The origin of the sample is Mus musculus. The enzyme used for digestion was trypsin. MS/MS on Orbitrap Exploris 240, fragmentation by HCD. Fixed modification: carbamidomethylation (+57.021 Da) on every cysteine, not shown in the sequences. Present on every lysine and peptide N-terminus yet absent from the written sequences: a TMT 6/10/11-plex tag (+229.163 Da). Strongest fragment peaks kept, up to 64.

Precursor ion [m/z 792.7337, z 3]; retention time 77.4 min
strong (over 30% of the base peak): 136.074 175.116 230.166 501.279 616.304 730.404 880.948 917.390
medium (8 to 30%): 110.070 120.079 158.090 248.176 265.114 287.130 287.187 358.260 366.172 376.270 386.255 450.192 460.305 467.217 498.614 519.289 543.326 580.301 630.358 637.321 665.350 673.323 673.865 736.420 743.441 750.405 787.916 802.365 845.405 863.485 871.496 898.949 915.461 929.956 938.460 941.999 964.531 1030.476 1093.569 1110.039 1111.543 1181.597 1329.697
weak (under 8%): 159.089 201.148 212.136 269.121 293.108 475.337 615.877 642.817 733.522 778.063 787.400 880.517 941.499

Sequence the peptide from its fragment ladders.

The 3+ precursor at m/z 792.7337 corresponds to a neutral mass of 2375.179 Da.

Stepping through the y ions from the C-terminus, beginning from water plus a proton (19.018):
y1 175.116: +156.098 = R
y3 467.217: +292.101 = a gap (could be E + Y, in either order)
y4 580.301: +113.084 = L/I
y5 637.321: +57.020 = G
y6 750.405: +113.084 = L/I
y7 863.485: +113.080 = L/I
y8 964.531: +101.046 = T
y9 1093.569: +129.038 = E
From the last y ion to the intact peptide (MH+): 1282.62 = a gap (residues unknown)

b ions read from the N-terminal end; the starting point is a proton (1.007):
b1 287.187: +286.180 = G with the terminal +229.16
b2 386.255: +99.068 = V
b3 501.279: +115.024 = D
b4 616.304: +115.025 = D
b5 673.323: +57.019 = G
b6 802.365: +129.042 = E
b7 917.390: +115.025 = D
b8 1030.476: +113.086 = L/I

Given the precursor mass, the b ion at 1030.476 and the y ion at 1093.569 break bonds that are 253.15 apart: a gap (could be P + R, in either order)

From these steps alone: GVDDGEDL{253.15}ETLLGL{292.101}R. Any L could be I.

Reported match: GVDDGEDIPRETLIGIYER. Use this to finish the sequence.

PR accounts for the 253.15 gap (calc. 253.154).
YE accounts for the 292.101 gap (calc. 292.106).
Calculated mass 2375.217 Da; observed 2375.179 Da.

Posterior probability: 0.99
Fragment ions: 730.404 [y12++] | 616.304 [b4] | 917.390 [b7] | 230.166 [cleaved tag] | 175.116 [y1] | 880.948 [y15++] | 501.279 [b3] | 136.074 [imm. Y] | 673.865 [y11++] | 898.949 [b15++] | 1093.569 [y9] | 1329.697 [y11-NH3] | 637.321 [y5] | 938.460 [y16++] | 750.405 [y6] | 673.323 [b5] | 386.255 [b2] | 964.531 [y8] | 358.260 [a2] | 158.090 [y1-NH3] | 929.956 [y16-NH3++] | 1030.476 [b8] | 467.217 [y3] | 787.916 [y13++] | 450.192 [y3-NH3] | 802.365 [b6] | 580.301 [y4] | 665.350 [y11-NH3++] | 863.485 [y7] | 287.187 [b1] | 265.114 [int YE-CO] | 287.130 [y2-NH3] | 293.108 [int YE]